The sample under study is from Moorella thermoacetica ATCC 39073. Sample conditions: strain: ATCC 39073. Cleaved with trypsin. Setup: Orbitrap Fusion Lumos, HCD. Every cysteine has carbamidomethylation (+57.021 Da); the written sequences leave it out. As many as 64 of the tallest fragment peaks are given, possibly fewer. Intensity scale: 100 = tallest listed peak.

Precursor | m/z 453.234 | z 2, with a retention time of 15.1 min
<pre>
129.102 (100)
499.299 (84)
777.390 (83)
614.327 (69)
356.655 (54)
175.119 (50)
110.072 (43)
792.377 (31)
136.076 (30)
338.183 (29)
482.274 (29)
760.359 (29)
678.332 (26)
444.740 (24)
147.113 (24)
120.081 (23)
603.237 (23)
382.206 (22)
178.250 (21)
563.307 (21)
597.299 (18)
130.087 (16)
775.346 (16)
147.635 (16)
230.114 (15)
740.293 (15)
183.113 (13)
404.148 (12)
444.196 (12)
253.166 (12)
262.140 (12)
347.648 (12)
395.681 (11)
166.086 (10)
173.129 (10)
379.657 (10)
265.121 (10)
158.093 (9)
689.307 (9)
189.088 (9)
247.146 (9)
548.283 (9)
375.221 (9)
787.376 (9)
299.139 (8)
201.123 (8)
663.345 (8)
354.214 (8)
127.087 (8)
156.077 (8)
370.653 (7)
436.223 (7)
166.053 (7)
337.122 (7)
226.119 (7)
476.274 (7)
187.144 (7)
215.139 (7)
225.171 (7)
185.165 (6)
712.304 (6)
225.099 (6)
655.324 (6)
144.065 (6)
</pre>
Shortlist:
1. LNDSTLDK, probability 0.90
Modifications: none; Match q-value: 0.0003; Observed mass: 904.453 Da; Stretches of unproven order: none
Labelled peaks: 147.113 [y1+], 262.140 [y2+], 375.221 [y3+], 476.274 [y4+], 563.307 [y5+], 678.332 [y6+], 792.377 [y7+], 129.102 [y1-H2O+], 130.087 [y1-NH3+], 775.346 [y7-NH3+]